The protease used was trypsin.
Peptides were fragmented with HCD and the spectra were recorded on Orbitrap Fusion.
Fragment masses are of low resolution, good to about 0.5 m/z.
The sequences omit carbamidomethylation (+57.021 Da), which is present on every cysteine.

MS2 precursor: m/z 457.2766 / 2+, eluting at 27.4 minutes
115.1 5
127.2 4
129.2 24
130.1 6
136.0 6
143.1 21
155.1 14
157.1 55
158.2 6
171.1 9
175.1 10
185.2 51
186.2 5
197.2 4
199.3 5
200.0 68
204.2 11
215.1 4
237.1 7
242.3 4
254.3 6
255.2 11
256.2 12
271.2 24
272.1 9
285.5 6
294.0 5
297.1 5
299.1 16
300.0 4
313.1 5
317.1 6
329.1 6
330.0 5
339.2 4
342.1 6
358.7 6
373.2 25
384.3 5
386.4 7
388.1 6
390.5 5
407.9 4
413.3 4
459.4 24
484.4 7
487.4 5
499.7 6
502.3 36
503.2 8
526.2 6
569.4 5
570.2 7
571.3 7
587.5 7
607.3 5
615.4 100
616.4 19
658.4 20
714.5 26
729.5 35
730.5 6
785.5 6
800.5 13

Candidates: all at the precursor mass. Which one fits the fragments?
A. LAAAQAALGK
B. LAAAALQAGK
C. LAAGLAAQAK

A, LAAAQAALGK. Matched b and y ions stand at 13 for A, 9 for B and 7 for C.

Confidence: near certain, 99%
Ion assignments:
y1-18: 129.2
a2: 157.1
b2: 185.2
y2: 204.2
b3: 256.2
y5: 459.4
y7: 658.4
y8: 729.5
y8 isotope: 730.5
y9: 800.5